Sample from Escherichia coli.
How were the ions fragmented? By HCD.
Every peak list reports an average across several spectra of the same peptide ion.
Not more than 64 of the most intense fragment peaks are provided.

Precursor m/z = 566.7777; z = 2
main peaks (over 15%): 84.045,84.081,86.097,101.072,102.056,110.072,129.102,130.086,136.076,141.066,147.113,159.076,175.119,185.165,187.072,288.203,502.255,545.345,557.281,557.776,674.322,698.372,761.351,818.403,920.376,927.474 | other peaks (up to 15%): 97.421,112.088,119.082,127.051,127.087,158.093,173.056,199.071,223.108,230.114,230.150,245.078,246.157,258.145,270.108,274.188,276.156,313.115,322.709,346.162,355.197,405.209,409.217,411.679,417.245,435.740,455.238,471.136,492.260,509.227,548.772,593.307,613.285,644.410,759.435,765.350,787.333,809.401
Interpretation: EDEDVKEIR
Confidence in the match: confident, 99%
Molecular formula: C46H77N13O20
Source protein: ATP-dependent RNA helicase HrpA (hrpA, P43329)
Residues: 1257-1265
Order taken from the database: none
Fragment assignments:
y1	175.119
y2	288.203
y3	417.245
y4	545.345
y5	644.410
y5++	322.709
y6	759.435
y8++	502.255
b2	245.078
y1-NH3	158.093
y7-H2O++	435.740
b4-H2O	471.136
a1	102.056
parent-H2O++	557.776
imm(E-H2O)	84.045
imm(K-NH3)	84.081
imm(L/I)	86.097
imm(R-NH3)	112.088